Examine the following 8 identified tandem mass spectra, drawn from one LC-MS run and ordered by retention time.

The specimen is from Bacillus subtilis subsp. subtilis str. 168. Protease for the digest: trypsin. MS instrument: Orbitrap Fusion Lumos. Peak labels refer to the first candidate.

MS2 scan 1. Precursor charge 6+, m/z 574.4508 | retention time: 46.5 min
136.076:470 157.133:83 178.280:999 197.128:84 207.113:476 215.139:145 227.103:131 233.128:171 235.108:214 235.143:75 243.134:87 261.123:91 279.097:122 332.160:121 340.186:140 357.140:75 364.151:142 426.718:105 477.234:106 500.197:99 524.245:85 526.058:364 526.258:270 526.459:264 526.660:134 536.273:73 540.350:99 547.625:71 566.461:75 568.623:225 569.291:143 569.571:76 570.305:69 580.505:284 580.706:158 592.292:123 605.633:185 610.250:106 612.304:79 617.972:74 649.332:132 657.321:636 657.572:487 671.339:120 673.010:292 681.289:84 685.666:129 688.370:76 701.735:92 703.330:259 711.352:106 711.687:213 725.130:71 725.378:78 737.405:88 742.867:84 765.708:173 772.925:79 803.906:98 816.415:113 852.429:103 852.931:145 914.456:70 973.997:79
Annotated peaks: 803.906 is y13++, 536.273 is y13+++, 852.429 is y14++ +P, 568.623 is y14+++, 649.332 is y16+++ +LE, 673.010 is y17+++ +A, 711.352 is y18+++ +D, 765.708 is y19+++ +Y, 235.108 is b2 +AY, 364.151 is b3 +E, 477.234 is b4 +L, 703.330 is b6 +PE, 816.415 is b7 +L, 207.113 is a2, 332.160 is internal PYA, 340.186 is internal ELP, 610.250 is internal PYAYD, 671.339 is internal PELPYA, 681.289 is internal PYAYDA, 136.076 is Imm-Y, 711.687 is y18+++ iso1, 852.931 is y14++ iso1
Leading candidate: AYELPELPYAYDALEPHIDKETM[Oxidation]TIHHTK
Estimated confidence: very likely, 90%
Matched intensity: 37%; Protein's organism: Bacillus subtilis; Precursor neutral mass: 3440.661 Da

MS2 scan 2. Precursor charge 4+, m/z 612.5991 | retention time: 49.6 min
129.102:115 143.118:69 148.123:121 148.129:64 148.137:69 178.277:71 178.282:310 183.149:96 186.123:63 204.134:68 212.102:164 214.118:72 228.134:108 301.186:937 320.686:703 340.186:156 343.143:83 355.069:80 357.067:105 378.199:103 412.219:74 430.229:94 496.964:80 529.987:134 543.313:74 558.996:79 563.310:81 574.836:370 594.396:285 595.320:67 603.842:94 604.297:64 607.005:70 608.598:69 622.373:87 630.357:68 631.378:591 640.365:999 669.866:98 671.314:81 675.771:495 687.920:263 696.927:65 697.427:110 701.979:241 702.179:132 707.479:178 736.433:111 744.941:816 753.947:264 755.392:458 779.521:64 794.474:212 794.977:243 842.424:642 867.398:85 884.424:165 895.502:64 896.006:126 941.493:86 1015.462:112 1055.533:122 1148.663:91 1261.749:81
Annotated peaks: 204.134 is y2 +GK, 301.186 is y3 +P, 430.229 is y4 +E, 543.313 is y5 +L, 640.365 is y6 +P, 320.686 is y6++, 755.392 is y7 +D, 378.199 is y7++, 842.424 is y8 +S, 941.493 is y9 +V, 1055.533 is y10 +N, 594.396 is b6, 707.479 is b7 +I, 696.927 is b14++, 753.947 is b15++ +N, 129.102 is y1-H2O, 186.123 is y2-H2O, 412.219 is y4-H2O, 1148.663 is b12-H2O, 574.836 is b12-H2O++, 1261.749 is b13-H2O, 631.378 is b13-H2O++, 687.920 is b14-H2O++, 744.941 is b15-H2O++, 794.474 is b16-H2O++, 895.502 is b18-H2O++, 896.006 is b18-NH3++, 214.118 is internal NV, 228.134 is internal LN, 340.186 is internal PLE, 697.427 is b14++ iso1, 794.977 is b16-H2O++ iso1
Leading candidate: KPVVGIIATGTELLNVSDPLEPGK
Estimated confidence: very likely, 90%
Matched intensity: 70%; Protein's organism: Bacillus subtilis; Precursor neutral mass: 2446.367 Da

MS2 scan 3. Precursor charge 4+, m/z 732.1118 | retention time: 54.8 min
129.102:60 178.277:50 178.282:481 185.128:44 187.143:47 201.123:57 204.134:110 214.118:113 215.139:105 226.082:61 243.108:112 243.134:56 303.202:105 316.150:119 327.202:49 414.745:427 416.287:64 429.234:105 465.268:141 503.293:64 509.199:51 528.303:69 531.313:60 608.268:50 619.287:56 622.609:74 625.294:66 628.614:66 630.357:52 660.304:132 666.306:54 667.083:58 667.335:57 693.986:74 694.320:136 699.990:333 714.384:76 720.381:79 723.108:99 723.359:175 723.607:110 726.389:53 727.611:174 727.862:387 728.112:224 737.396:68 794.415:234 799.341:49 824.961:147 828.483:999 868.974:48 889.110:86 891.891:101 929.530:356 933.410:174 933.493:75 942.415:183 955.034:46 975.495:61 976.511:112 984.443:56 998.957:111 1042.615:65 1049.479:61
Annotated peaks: 204.134 is y2 +GK, 303.202 is y3 +V, 416.287 is y4 +L, 531.313 is y5 +D, 828.483 is y8 +PSL, 414.745 is y8++, 929.530 is y9 +T, 465.268 is y9++, 1042.615 is y10 +L, 243.108 is b2 +QN, 625.294 is b6, 799.341 is b7 +C[+71.0371], 891.891 is b16++, 942.415 is b17++ +T, 998.957 is b18++ +L, 1049.479 is b19++ +T, 129.102 is y1-H2O, 226.082 is b2-NH3, 509.199 is b5-NH3, 608.268 is b6-NH3, 933.410 is b17-H2O++, 727.611 is precursor-H2O++++, 727.862 is precursor-NH3++++, 187.143 is internal TL-CO, 201.123 is internal SL, 215.139 is internal TL, 316.150 is internal SLD, 429.234 is internal SLDL, 728.112 is precursor-NH3++++ iso1
Leading candidate: QNPGEVC[+71.0371]PAKWEEGGETLTPSLDLVGK
Estimated confidence: very likely, 90%
Protein's organism: Bacillus subtilis; Precursor neutral mass: 2924.418 Da

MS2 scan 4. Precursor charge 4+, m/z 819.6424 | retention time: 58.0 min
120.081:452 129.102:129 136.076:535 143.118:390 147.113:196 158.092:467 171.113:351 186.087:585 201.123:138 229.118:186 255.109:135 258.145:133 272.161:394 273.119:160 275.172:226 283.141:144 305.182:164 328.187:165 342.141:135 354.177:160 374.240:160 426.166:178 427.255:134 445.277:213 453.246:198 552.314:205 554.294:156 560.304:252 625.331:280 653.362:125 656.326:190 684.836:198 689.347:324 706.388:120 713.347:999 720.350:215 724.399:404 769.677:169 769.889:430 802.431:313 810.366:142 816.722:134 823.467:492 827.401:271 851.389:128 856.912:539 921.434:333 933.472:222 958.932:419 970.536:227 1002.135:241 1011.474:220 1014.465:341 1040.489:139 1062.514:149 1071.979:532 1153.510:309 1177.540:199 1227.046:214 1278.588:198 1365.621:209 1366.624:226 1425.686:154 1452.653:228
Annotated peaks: 147.113 is y1 +K, 305.182 is y3 +GT, 1040.489 is y9, 656.326 is y12++ +GTI, 684.836 is y13++ +G, 1425.686 is y14 +G, 713.347 is y14++, 769.889 is y15++ +L, 856.912 is y16++ +C[+71.0371], 921.434 is y17++ +E, 1014.465 is y19++ +GE, 1071.979 is y20++ +D, 1153.510 is y21++ +Y, 1227.046 is y22++ +F, 851.389 is y23+++ +V, 1002.135 is y28+++, 171.113 is b2 +AV, 272.161 is b3 +T, 554.294 is b6 +PGQ, 625.331 is b7 +A, 724.399 is b8 +V, 823.467 is b9 +V, 970.536 is b10 +F, 129.102 is y1-H2O, 706.388 is b8-H2O, 143.118 is a2, 158.092 is internal GQ-CO, 186.087 is internal GQ, 201.123 is internal VT, 229.118 is internal ID, 273.119 is internal GGGT, 283.141 is internal PGQ, 354.177 is internal PGQA, 426.166 is internal FYD, 453.246 is internal PGQAV, 552.314 is internal PGQAVV, 120.081 is Imm-F, 136.076 is Imm-Y
Leading candidate: AVTPGQAVVFYDGEEC[+71.0371]LGGGTIDDVYKDGTK
Estimated confidence: very likely, 90%
Protein's organism: Bacillus subtilis; Precursor neutral mass: 3274.540 Da

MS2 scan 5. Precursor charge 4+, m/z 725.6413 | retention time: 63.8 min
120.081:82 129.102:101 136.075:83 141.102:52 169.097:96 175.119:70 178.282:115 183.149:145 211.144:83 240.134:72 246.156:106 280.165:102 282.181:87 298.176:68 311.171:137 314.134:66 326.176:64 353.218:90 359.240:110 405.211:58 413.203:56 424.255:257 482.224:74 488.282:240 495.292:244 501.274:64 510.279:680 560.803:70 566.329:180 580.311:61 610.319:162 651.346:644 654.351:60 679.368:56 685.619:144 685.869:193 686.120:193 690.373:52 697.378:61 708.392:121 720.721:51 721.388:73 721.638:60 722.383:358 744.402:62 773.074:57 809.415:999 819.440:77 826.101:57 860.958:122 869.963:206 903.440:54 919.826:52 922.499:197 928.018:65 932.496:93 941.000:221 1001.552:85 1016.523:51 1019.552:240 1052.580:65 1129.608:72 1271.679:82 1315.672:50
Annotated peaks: 175.119 is y1 +R, 246.156 is y2 +A, 359.240 is y3 +L, 488.282 is y4 +E, 651.346 is y5 +Y, 326.176 is y5++, 722.383 is y6 +A, 809.415 is y7 +S, 405.211 is y7++, 922.499 is y8 +L, 1019.552 is y9 +P, 510.279 is y9++, 560.803 is y10++ +T, 928.018 is y17++, 1001.552 is y18++ +F, 826.101 is y23+++, 919.826 is y26+++ +PAL, 240.134 is b3 +AAP, 311.171 is b4 +A, 424.255 is b5 +L, 495.292 is b6 +A, 566.329 is b7 +A, 1271.679 is b13, 941.000 is b19++, 501.274 is y9-H2O++, 721.388 is precursor-NH3++++, 141.102 is internal AP-CO, 169.097 is internal AP, 183.149 is internal PL-CO, 211.144 is internal PL, 280.165 is internal PLS-H2O, 282.181 is internal PAL, 298.176 is internal PLS, 314.134 is internal PDT, 353.218 is internal APAL, 482.224 is internal PAPDT, 120.081 is Imm-F, 136.075 is Imm-Y, 721.638 is precursor-NH3++++ iso1
Leading candidate: AAPALAAGC[+71.0371]TFIIKPAPDTPLSAYELAR
Estimated confidence: very likely, 90%
Protein's organism: Bacillus subtilis; Precursor neutral mass: 2898.536 Da

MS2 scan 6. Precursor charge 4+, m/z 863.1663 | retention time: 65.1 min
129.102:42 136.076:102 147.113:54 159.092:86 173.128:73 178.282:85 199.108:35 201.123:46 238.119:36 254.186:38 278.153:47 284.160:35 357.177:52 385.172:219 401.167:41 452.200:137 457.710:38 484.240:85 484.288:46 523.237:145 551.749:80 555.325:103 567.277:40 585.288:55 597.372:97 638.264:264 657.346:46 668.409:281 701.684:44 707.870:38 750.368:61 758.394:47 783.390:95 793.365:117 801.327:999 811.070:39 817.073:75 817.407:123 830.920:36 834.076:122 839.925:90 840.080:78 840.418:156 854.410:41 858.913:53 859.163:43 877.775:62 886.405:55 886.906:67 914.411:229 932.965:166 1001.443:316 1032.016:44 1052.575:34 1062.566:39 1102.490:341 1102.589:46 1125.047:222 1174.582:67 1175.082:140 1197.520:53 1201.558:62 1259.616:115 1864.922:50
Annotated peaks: 147.113 is y1 +K, 278.153 is y2 +M, 452.200 is y3 +C[+71.0371], 523.237 is y4 +A, 638.264 is y5 +D, 801.327 is y6 +Y, 401.167 is y6++, 914.411 is y7 +I, 457.710 is y7++, 1001.443 is y8 +S, 1102.490 is y9 +T, 551.749 is y9++, 1201.558 is y10 +V, 793.365 is y14++, 886.405 is y15++ +W, 484.288 is b4, 597.372 is b5 +I, 668.409 is b6 +A, 1052.575 is b10, 657.346 is b13++ +GGF, 707.870 is b14++ +T, 758.394 is b15++ +T, 839.925 is b16++ +Y, 1864.922 is b17 +W, 932.965 is b17++, 1032.016 is b19++ +PT, 1125.047 is b21++ +GE, 1174.582 is b22++ +V, 129.102 is y1-H2O, 830.920 is b16-H2O++, 1259.616 is b24-H2O++, 858.913 is precursor-NH3++++, 173.128 is internal VT-CO, 199.108 is internal PT, 201.123 is internal VT, 385.172 is internal PGTE, 484.240 is internal PTGEV, 585.288 is internal PTGEVT, 136.076 is Imm-Y, 159.092 is Imm-W, 859.163 is precursor-NH3++++ iso1, 886.906 is y15++ iso1, 1175.082 is b22++ iso1
Leading candidate: IKNQIAPGTEGGFTTYWPTGEVTSIYDAC[+71.0371]MK
Estimated confidence: very likely, 90%
Protein's organism: Bacillus subtilis; Precursor neutral mass: 3448.636 Da

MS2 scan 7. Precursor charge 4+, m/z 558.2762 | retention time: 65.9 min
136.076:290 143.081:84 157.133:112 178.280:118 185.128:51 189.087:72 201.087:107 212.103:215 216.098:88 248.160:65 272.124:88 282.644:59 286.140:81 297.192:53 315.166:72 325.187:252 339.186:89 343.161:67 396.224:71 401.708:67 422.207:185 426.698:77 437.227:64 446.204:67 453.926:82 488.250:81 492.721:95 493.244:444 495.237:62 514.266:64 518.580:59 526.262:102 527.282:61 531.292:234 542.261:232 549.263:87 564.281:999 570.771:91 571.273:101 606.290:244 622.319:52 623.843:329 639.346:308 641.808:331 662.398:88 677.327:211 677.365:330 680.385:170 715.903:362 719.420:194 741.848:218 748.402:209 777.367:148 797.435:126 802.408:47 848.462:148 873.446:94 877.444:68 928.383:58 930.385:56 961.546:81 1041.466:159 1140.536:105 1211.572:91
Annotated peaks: 248.160 is y2 +TK, 422.207 is y3 +C[+71.0371], 493.244 is y4 +A, 564.281 is y5 +A, 282.644 is y5++, 677.365 is y6 +I, 339.186 is y6++, 748.402 is y7 +A, 877.444 is y8 +E, 189.087 is b2 +ST, 928.383 is b8, 1041.466 is b9 +L, 1140.536 is b10 +V, 570.771 is b10++, 1211.572 is b11 +A, 606.290 is b11++, 641.808 is b12++ +A, 677.327 is b13++ +A, 741.848 is b14++ +E, 777.367 is b15++ +A, 143.081 is internal AA, 157.133 is internal AI-CO, 185.128 is internal AI, 201.087 is internal AE, 272.124 is internal AAE, 343.161 is internal AAAE, 571.273 is b10++ iso1
Leading candidate: STEINHDMLVAAAEAIAAC[+71.0371]TK
Estimated confidence: very likely, 90%
Protein's organism: Bacillus subtilis; Precursor neutral mass: 2229.076 Da

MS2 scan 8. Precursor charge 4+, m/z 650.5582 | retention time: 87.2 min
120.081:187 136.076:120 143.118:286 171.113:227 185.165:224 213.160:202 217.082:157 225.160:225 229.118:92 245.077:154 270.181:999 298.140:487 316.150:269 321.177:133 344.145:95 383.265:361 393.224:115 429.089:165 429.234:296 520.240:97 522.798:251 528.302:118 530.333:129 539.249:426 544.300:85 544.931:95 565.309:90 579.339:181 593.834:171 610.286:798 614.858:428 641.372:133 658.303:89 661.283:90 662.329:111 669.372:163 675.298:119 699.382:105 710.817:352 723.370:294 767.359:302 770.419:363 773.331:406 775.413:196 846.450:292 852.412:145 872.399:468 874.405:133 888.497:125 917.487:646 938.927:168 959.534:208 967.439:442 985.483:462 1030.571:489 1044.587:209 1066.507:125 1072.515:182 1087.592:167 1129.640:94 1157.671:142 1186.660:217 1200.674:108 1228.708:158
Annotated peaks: 321.177 is y3 +SSK, 539.249 is y5 +SM, 610.286 is y6 +A, 723.370 is y7 +L, 852.412 is y8 +E, 967.439 is y9 +D, 1066.507 is y10 +V, 675.298 is b13++, 710.817 is b14++ +A, 767.359 is b15++ +L, 874.405 is b17++ +VD, 938.927 is b18++ +E, 344.145 is internal VDE
Leading candidate: VSAGEDDTSKDMLALVDELASMSSK
Estimated confidence: very likely, 90%
Matched intensity: 23%; Protein's organism: Bacillus subtilis; Precursor neutral mass: 2598.204 Da